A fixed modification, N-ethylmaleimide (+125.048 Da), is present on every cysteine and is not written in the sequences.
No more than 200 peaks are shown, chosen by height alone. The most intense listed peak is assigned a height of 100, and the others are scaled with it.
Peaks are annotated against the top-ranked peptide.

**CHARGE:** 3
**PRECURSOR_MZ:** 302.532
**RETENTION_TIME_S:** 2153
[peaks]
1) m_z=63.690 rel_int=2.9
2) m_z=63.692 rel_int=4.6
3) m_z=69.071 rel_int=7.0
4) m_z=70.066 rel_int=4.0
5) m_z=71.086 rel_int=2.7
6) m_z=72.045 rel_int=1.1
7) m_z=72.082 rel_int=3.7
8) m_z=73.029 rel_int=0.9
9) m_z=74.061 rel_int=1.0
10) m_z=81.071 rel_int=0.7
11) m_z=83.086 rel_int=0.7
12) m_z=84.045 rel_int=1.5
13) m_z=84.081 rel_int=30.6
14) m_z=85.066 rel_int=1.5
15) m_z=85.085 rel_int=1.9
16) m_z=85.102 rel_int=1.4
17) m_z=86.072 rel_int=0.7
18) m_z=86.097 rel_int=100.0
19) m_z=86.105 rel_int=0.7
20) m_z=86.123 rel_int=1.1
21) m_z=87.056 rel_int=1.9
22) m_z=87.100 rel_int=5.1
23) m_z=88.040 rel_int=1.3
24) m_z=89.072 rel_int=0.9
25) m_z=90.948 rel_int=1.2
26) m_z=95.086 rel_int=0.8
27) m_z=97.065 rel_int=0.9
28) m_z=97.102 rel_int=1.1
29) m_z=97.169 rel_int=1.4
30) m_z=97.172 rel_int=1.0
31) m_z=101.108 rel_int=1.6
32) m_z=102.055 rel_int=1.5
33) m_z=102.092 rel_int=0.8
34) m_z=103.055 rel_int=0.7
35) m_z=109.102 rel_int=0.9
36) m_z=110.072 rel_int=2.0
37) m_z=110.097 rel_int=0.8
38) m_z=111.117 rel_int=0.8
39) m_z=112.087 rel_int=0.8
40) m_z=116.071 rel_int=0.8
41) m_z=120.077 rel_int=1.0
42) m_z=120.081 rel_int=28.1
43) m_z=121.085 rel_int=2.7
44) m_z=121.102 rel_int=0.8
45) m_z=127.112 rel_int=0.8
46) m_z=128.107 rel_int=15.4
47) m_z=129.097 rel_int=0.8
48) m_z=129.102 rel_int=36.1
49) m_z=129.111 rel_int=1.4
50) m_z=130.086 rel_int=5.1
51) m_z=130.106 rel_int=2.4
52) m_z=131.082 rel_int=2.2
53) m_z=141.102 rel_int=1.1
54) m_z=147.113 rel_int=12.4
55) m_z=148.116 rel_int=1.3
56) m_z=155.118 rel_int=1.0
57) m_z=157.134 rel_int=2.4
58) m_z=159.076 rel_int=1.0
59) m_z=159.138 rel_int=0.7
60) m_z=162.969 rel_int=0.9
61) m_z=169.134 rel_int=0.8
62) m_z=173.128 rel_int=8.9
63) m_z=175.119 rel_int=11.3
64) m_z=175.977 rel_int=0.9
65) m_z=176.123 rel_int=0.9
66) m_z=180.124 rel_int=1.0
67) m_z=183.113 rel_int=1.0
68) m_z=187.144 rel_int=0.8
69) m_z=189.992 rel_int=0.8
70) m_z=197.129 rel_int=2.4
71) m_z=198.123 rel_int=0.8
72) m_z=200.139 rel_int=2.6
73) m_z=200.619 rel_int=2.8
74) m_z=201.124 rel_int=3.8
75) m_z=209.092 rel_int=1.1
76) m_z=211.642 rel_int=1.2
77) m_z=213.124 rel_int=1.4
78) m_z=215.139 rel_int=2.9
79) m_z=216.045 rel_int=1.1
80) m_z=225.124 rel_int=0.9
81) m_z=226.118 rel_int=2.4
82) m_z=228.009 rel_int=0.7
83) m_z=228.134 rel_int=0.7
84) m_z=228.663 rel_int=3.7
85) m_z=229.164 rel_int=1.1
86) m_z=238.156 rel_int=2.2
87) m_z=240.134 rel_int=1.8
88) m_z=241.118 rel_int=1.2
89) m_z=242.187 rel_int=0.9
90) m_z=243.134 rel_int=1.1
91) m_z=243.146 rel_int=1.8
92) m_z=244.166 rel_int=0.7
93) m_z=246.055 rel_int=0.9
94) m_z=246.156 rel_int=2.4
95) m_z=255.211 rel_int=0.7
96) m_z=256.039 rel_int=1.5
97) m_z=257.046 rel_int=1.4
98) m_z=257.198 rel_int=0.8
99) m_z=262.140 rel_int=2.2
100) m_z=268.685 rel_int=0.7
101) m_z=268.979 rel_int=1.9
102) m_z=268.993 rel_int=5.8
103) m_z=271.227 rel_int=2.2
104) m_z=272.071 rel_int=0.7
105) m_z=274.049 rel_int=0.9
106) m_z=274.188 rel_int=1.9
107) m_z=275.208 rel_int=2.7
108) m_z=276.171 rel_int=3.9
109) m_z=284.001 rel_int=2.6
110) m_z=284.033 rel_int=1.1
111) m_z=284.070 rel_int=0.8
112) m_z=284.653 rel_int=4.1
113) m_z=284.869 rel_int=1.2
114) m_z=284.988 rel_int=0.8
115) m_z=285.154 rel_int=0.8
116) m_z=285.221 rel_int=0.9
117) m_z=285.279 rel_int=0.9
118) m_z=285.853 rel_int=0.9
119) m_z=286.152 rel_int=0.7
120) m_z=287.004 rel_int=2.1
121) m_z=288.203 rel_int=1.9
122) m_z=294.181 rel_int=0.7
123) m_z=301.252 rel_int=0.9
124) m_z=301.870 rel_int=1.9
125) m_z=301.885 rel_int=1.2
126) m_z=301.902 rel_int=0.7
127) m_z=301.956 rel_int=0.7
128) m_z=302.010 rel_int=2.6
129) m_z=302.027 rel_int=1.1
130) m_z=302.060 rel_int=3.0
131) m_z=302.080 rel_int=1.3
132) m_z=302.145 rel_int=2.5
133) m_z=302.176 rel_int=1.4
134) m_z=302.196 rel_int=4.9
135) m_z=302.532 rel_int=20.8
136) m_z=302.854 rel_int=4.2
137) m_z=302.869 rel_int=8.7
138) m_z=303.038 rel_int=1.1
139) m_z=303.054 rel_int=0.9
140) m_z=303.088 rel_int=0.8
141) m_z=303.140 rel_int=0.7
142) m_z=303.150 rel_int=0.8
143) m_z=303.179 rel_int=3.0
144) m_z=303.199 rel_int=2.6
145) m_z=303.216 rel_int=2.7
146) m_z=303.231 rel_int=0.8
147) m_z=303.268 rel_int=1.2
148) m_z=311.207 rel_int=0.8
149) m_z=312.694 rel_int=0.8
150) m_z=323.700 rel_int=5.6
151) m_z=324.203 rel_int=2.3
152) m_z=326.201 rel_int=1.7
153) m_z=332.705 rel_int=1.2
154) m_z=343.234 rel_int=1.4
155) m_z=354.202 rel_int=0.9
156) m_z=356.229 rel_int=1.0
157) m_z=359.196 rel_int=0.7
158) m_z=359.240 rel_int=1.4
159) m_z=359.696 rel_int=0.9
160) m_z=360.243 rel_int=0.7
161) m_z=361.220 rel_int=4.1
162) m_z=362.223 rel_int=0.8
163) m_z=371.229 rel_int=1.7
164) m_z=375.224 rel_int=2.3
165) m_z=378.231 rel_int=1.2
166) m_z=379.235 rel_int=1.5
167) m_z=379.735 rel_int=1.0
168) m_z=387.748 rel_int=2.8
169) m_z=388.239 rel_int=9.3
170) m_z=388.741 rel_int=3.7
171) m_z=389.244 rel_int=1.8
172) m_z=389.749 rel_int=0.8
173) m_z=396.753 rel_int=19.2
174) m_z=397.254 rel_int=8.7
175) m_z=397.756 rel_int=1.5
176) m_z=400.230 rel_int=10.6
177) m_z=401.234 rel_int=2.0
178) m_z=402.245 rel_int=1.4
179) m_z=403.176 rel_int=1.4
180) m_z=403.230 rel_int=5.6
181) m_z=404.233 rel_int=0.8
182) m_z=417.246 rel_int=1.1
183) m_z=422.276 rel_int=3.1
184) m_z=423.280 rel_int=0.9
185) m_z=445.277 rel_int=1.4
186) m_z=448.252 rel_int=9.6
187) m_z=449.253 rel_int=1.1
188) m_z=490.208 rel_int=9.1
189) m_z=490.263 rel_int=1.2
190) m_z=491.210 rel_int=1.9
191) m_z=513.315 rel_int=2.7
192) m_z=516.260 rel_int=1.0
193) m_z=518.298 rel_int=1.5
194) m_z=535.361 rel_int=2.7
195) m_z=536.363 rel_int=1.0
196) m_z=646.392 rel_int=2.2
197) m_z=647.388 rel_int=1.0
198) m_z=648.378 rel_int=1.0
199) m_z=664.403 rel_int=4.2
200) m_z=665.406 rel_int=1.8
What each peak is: {"147.113": "y1+ +K", "74.061": "y1++", "275.208": "y2+ +K", "422.276": "y3+ +F", "211.642": "y3++", "535.361": "y4+ +I", "664.403": "y5+ +E", "332.705": "y5++", "396.753": "y6++ +K", "242.187": "b2+ +IK", "371.229": "b3+ +E", "129.102": "y1-H2O+", "130.086": "y1-NH3+", "257.198": "y2-H2O+", "646.392": "y5-H2O+", "323.700": "y5-H2O++", "387.748": "y6-H2O++", "388.239": "y6-NH3++", "354.202": "b3-NH3+", "343.234": "a3+", "302.532": "precursor+++", "215.139": "EI-CO internal", "225.124": "EI-H2O internal", "243.134": "EI internal", "276.171": "FK internal", "518.298": "KEIF internal", "84.045": "immonium E-H2O", "84.081": "immonium K-NH3", "86.097": "immonium L/I", "101.108": "immonium K", "102.055": "immonium E", "120.081": "immonium F", "85.085": "immonium K-NH3 iso1", "121.085": "immonium F iso1", "130.106": "y1-H2O+ iso1", "148.116": "y1+ iso1", "302.869": "precursor+++ iso1", "324.203": "y5-H2O++ iso1", "388.741": "y6-NH3++ iso1", "389.244": "y6-NH3++ iso2", "389.749": "y6-NH3++ iso3", "397.254": "y6++ iso1", "397.756": "y6++ iso2", "423.280": "y3+ iso1", "536.363": "y4+ iso1", "665.406": "y5+ iso1"}
Proposed sequence: IKEIFKK
Certainty: 99%
Modified residues: none; Chemical formula: C44H76N10O10; Bonds covered: 6 of 6; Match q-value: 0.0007; Source protein: Cleavage and polyadenylation specificity factor subunit 1 (Cpsf160, Q9V726); Protein positions: 1173-1179; Organism: Drosophila melanogaster; Measured neutral mass: 904.574 Da

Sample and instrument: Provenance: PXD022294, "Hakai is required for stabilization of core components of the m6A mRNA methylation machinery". Sample: Drosophila melanogaster. Enzyme: trypsin. Instrument: Q Exactive Plus; fragmentation: HCD.